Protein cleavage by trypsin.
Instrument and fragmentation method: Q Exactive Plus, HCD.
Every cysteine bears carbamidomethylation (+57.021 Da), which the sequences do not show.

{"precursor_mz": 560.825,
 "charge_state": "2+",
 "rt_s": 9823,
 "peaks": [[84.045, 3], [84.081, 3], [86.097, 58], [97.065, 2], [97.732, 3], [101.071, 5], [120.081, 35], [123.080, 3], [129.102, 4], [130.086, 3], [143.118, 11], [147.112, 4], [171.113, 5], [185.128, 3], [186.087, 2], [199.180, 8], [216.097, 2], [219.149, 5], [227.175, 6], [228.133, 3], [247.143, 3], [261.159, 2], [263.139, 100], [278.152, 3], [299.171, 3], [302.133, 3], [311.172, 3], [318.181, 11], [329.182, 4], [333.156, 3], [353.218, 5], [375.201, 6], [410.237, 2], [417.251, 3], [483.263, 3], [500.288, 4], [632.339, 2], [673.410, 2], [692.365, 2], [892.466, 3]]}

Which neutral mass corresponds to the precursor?
1119.635 Da; that is (m/z − 1.00728) times 2.

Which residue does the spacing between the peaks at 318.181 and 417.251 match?
The separation is 99.070, consistent with valine (V) at residue mass 99.068.

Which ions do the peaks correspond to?
263.139 (y2), 171.113 (b2), 318.181 (b3), 417.251 (b4), 632.339 (b6), 143.118 (a2), 199.180 (int LI-CO), 216.097 (int QS), 219.149 (int FV-CO), 227.175 (int LI), 228.133 (int VQ), 247.143 (int FV), 261.159 (int IF), 311.172 (int QSL-H2O), 329.182 (int QSL), 375.201 (int FVQ), 84.045 (immonium Q-NH3), 86.097 (immonium L/I), 101.071 (immonium Q), 120.081 (immonium F)

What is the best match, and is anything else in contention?
GIFVQSLIPF [very likely]

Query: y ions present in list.
y2.

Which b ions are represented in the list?
b2, b3, b4 and b6.

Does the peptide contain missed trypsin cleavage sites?
None.

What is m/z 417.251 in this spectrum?
m/z 417.251 is b4: the first 4 residues (GIFV), charge 1+.